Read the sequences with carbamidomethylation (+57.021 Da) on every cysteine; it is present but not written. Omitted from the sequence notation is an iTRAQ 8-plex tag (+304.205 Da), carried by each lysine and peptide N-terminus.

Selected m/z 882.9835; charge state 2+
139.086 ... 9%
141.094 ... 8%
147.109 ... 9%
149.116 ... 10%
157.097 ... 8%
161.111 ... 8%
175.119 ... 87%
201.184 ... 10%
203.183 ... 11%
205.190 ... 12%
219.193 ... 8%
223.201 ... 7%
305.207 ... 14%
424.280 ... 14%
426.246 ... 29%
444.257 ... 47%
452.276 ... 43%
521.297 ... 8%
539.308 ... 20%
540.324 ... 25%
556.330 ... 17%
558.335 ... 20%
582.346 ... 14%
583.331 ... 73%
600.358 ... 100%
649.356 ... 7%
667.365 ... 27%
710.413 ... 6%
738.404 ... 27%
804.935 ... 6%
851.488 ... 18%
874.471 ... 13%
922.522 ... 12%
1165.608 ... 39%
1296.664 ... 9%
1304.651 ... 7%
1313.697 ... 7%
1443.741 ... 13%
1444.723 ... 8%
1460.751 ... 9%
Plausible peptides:
1) FSQALAQDPATRR [secure, 99%]
Mods: only the fixed ones
Matched intensity: 68%
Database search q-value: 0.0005
Measured neutral mass: 1763.952 Da
Fragment matches: 175.12 = y(1), 424.28 = a(1), 426.25 = internal PATR, 452.28 = b(1), 521.30 = b(2)-H2O, 539.31 = b(2), 582.35 = y(5)-H2O, 583.33 = y(5)-NH3, 600.36 = y(5), 649.36 = b(3)-H2O, 667.37 = b(3), 710.41 = a(4), 738.40 = b(4), 851.49 = b(5), 874.47 = p-NH3++, 922.52 = b(6), 1165.61 = b(8), 1296.66 = y(12)-NH3, 1313.70 = y(12)

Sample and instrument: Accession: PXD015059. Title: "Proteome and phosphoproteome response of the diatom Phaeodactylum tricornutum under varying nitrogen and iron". The sample was obtained from Phaeodactylum tricornutum. The sample: material: cells. Protease: trypsin. These spectra were measured on LTQ Orbitrap Velos.